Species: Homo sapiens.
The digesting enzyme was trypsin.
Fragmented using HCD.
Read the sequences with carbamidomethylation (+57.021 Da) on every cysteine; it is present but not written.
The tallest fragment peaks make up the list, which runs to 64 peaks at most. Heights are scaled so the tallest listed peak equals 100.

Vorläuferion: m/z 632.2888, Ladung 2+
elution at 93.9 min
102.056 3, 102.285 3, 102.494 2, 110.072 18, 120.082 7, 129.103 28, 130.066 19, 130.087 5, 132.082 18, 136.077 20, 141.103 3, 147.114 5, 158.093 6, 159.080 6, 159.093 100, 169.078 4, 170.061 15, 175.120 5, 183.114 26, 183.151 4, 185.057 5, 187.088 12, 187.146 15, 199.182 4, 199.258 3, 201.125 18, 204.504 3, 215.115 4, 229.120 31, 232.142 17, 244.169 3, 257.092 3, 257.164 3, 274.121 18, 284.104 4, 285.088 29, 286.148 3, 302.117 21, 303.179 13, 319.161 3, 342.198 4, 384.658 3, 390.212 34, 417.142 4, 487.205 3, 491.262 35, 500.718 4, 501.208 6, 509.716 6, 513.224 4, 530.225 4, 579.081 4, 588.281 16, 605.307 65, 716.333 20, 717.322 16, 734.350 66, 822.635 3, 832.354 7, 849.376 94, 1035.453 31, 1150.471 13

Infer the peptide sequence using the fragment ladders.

Precursor m/z = 632.2888, charge = 2+, neutral mass = 1262.563 Da.

y series, C-terminal residue first, counted from water plus a proton (19.018):
y1 175.120: +156.102 = R
y2 232.142: +57.022 = G
y3 303.179: +71.037 = A
y4 390.212: +87.033 = S
y5 491.262: +101.050 = T
y6 605.307: +114.045 = N
y7 734.350: +129.043 = E
y8 849.376: +115.026 = D
y9 1035.453: +186.077 = W
y10 1150.471: +115.018 = D
From the end of the y ladder to the whole peptide (MH+): 113.10 = L/I

b series | from N-terminus | start H+ (1.007):
b2 229.120: +228.113 = tentatively D + L/I, or E + V, or M + P, order unknown
b4 530.225: +301.105 = tentatively D + W, order unknown

The match is the peptide LDWDENTSAGR. Its calculated mass is 1262.553 Da. The ladders do not distinguish L from I.

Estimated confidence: 0.99
Fragment ions: 175.120 (y1); 232.142 (y2); 303.179 (y3); 390.212 (y4); 491.262 (y5); 605.307 (y6); 734.350 (y7); 849.376 (y8); 1035.453 (y9); 1150.471 (y10); 229.120 (b2); 530.225 (b4); 158.093 (y1-NH3); 215.115 (y2-NH3); 588.281 (y6-NH3); 716.333 (y7-H2O); 717.322 (y7-NH3); 832.354 (y8-NH3); 509.716 (y9-NH3 2+); 201.125 (a2); 274.121 (int. DW-CO); 302.117 (int. DW); 417.142 (int. DWD); 102.056 (imm E); 159.093 (imm W)